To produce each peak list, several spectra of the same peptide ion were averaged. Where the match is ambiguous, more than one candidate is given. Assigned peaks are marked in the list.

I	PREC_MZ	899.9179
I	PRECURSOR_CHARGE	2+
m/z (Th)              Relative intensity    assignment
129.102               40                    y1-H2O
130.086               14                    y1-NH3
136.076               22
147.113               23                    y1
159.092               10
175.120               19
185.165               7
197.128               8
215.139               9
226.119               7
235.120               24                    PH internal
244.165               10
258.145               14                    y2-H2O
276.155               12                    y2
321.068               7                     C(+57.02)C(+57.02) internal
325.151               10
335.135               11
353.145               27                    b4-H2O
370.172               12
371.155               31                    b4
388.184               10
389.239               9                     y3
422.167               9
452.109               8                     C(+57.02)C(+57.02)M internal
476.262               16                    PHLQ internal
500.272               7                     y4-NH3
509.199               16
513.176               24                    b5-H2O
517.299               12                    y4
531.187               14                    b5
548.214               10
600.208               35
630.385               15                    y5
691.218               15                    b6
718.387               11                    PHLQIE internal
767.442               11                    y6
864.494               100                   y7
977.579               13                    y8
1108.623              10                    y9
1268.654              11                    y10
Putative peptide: Q(-17.03)GTTC(+57.02)C(+57.02)MIPHLQIEK (secure)
Chemical formula: C75H123N21O24S3 | Theoretical neutral mass: 1797.8212 Da | Backbone bonds with an ion: 11 of 14 | From protein: HTH-type transcriptional regulator ArgP (argP, P0A8S1) | Location: 233-247

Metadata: Species sampled: Escherichia coli. Acquired with HCD fragmentation.